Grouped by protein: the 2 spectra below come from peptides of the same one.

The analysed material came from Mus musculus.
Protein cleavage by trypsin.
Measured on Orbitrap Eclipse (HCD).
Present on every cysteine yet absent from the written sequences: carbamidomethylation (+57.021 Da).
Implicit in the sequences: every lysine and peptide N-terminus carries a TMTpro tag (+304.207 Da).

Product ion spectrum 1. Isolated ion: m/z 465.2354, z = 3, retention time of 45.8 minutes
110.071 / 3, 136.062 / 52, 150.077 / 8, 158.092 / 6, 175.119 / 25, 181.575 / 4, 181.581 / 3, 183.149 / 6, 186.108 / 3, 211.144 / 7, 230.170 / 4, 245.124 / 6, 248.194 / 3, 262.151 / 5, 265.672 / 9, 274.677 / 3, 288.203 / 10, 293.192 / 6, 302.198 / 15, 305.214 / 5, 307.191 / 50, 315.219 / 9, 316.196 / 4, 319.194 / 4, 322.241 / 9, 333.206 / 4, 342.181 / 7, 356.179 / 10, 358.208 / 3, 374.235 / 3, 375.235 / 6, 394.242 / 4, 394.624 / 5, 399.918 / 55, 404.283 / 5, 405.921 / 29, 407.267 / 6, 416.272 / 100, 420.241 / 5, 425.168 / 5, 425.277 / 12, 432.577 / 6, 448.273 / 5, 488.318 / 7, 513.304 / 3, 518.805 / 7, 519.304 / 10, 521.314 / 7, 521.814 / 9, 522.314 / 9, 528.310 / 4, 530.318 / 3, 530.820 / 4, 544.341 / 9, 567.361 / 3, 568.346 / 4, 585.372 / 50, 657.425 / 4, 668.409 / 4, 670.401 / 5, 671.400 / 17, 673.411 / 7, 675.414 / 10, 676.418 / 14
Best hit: S(+79.97)RT(+79.97)PLISR
Certainty: 99%
Other possibilities: none
Identified fragments:
mz,ion
175.119,y1
262.151,y2
375.235,y3
488.318,y4
585.372,y5
293.192,y5(2+)
158.092,y1-NH3
245.124,y2-NH3
358.208,y3-NH3
567.361,y5-H2O
568.346,y5-NH3
668.409,y6-H3PO4
265.672,b2-H3PO4(2+)
356.179,b3-H3PO4(2+)
432.577,precursor-H3PO4(3+)
305.214,intact tag

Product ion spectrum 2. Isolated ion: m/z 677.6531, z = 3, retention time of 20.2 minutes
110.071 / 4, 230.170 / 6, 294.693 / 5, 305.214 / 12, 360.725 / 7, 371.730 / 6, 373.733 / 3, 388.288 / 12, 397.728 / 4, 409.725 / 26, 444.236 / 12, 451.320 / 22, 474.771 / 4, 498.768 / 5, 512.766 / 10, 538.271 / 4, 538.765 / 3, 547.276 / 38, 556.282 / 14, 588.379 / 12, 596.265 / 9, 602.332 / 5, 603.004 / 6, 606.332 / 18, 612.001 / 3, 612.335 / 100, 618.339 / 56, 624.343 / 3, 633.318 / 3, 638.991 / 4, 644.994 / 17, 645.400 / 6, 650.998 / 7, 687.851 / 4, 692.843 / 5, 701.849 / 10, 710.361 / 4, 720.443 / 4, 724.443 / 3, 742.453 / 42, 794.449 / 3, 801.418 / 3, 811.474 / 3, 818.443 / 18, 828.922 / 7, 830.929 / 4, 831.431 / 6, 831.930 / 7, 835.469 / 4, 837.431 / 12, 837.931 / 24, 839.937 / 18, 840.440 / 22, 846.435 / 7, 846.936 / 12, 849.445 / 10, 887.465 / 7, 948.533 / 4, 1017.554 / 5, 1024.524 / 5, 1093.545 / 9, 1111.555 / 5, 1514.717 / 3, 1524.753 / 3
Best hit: GQRGDS(+79.97)HS(+79.97)PGHK
Certainty: 99%
Other possibilities: none
Identified fragments:
mz,ion
451.320,y1
588.379,y2
294.693,y2(2+)
645.400,y3
742.453,y4
371.730,y4(2+)
818.443,b5
409.725,b5(2+)
724.443,y4-H2O
811.474,y5-H3PO4
948.533,y6-H3PO4
474.771,y6-H3PO4(2+)
801.418,b5-NH3
887.465,b6-H3PO4
444.236,b6-H3PO4(2+)
1024.524,b7-H3PO4
512.766,b7-H3PO4(2+)
596.265,b8-H3PO4(2+)
644.994,precursor-H3PO4(3+)
110.071,imm(H)
305.214,intact tag

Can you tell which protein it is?
Serine/arginine repetitive matrix protein 2 (Srrm2, Q8BTI8).